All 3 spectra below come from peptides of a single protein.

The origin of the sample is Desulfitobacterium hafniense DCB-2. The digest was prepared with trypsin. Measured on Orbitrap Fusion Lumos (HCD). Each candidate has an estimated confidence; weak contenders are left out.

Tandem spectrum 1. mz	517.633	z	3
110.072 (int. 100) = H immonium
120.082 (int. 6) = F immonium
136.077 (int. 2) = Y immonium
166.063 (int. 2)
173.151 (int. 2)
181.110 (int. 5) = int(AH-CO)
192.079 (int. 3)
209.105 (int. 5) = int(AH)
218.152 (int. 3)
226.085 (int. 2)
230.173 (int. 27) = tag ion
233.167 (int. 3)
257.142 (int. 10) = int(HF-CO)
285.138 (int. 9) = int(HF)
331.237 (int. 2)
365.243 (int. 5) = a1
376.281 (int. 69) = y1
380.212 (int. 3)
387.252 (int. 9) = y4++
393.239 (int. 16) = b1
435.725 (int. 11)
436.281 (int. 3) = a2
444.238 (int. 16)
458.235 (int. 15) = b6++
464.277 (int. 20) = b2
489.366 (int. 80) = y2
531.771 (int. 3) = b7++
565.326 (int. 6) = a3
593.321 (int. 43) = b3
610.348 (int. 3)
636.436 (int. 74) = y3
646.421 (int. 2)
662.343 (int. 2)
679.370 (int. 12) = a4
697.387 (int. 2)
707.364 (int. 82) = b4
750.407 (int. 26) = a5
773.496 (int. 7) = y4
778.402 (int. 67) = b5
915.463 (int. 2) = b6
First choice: [TMT6plex]-YAENAHFIK[TMT6plex] (prob. 0.99)

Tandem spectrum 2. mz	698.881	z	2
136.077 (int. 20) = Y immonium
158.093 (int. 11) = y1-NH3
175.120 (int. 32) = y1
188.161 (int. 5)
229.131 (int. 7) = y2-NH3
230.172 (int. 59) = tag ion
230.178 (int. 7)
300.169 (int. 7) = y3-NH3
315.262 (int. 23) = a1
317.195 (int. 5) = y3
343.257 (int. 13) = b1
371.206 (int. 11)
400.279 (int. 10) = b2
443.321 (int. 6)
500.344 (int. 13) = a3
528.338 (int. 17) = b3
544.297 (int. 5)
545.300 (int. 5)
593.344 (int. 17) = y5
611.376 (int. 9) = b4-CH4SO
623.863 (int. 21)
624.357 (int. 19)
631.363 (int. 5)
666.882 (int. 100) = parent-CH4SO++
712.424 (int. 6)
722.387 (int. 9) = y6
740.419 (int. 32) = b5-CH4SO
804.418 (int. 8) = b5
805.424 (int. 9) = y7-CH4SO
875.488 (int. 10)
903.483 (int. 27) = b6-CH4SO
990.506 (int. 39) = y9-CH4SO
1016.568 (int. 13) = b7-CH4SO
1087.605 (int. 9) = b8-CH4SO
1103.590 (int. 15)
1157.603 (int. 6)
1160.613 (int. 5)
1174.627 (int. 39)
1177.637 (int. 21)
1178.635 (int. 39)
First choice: [TMT6plex]-IGQM[Oxidation]EYLAAR (prob. 0.99)

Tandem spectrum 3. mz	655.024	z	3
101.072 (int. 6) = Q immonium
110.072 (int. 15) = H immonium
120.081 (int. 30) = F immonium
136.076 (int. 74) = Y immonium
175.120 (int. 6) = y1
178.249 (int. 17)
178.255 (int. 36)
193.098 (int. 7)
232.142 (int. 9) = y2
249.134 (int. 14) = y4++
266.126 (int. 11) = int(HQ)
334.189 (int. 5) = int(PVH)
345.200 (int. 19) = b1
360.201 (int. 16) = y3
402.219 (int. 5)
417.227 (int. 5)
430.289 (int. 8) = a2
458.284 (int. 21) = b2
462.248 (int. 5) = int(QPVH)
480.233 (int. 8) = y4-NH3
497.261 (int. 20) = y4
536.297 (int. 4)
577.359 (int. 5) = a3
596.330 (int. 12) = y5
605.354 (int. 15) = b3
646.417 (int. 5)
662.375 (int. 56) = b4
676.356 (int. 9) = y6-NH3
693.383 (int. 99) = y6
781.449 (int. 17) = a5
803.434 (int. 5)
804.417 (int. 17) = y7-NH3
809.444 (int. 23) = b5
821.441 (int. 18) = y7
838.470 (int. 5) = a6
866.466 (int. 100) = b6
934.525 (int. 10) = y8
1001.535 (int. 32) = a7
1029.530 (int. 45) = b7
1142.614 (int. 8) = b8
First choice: [TMT6plex]-DIFGFGYIQPVHQGR (prob. 0.99)

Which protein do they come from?
Tryptophanase (tnaA, Q24Q61).

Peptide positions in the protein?
DIFGFGYIQPVHQGR (93-107), YAENAHFIK (225-233), IGQMEYLAAR (328-337).

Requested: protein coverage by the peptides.
34 of 467 residues; coverage 7%.